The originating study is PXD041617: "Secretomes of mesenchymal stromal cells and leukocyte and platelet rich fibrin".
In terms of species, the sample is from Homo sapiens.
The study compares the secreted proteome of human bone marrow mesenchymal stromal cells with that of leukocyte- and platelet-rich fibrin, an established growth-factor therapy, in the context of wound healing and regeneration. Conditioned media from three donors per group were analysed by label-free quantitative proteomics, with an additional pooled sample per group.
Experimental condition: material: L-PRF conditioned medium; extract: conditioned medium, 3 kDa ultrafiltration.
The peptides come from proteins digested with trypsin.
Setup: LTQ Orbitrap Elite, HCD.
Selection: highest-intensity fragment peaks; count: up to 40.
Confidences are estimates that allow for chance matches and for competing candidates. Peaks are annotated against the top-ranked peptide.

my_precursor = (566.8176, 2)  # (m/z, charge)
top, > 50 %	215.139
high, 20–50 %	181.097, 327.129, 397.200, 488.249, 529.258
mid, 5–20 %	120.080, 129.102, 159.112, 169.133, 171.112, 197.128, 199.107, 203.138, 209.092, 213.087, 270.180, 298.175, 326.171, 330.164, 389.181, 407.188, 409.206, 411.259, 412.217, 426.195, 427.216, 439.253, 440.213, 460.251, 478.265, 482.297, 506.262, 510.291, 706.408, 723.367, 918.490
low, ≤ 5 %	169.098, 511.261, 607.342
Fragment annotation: 169.098 b2, 197.128 y2-H2O, 215.139 y2, 326.171 internal PLD, 330.164 y3, 409.206 y4-H2O, 427.216 y4, 439.253 internal PLDI, 482.297 a5, 506.262 internal PVPDP, 510.291 b5, 607.342 b6, 706.408 b7, 918.490 b9
Interpretation: APLDIPVPDPV
Estimated probability: 99%
Competing matches: none found
Mods: none; Formula: C53H85N11O16; Monoisotopic mass: 1131.6176 Da; Precursor mass error: +2.7 ppm; Backbone bonds with an ion: 6 of 10; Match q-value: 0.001; Protein match: Proteasome activator complex subunit 1 (PSME1, Q06323); Organism: Homo sapiens; Precursor neutral mass: 1131.621 Da; Specificity: one end was not made by the enzyme